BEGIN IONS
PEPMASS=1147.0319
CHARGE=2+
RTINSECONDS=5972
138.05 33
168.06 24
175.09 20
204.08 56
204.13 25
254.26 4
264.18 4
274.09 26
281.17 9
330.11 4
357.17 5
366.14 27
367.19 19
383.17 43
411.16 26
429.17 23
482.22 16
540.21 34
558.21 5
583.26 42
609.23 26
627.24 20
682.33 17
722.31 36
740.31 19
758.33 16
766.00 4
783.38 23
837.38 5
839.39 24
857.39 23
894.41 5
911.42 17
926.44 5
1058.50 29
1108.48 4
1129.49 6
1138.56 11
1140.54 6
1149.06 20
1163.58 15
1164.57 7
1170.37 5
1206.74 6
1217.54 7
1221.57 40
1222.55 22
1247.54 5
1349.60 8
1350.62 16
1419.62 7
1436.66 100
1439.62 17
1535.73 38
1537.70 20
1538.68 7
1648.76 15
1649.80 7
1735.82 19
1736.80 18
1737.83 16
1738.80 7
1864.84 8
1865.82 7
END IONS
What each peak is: y2 at 204.13; y3 at 367.19; y4 at 482.22; y5 at 583.26; y6 at 682.33; y7 at 783.38; y9 at 1058.50; y10 at 1221.57; y12 at 1436.66; y15 at 1735.82; b3 at 330.11; b4 at 429.17; b5 at 558.21; b7 at 758.33; b8 at 857.39; y8-NH3 at 894.41; y12-NH3 at 1419.62; b4-H2O at 411.16; b5-H2O at 540.21; b6-H2O at 627.24; b7-H2O at 740.31; b8-H2O at 839.39; b11-H2O at 1217.54
Leading candidate: EPCVESLVSQYFQTVTDYGK [very high]
Chemical formula: C102H153N23O35S; Precursor mass error: -5.6 ppm; Matched intensity: 46%; Bonds covered: 13 of 19; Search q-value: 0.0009; From protein: Apolipoprotein A-II (APOA2, P02652); Taxon: Homo sapiens; Neutral mass: 2292.049 Da; Order not fixed by the main ion series: E1-C3, S6-L7, S9-Q10, F12-Q13, G19-K20

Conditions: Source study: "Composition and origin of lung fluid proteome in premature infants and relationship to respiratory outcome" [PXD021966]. This sample is of Homo sapiens origin. Sample details: material: tracheal aspirate; clinical group: intubated premature infant with lung injury. Cleaved with trypsin. Instrument: Q Exactive (fragmentation by HCD).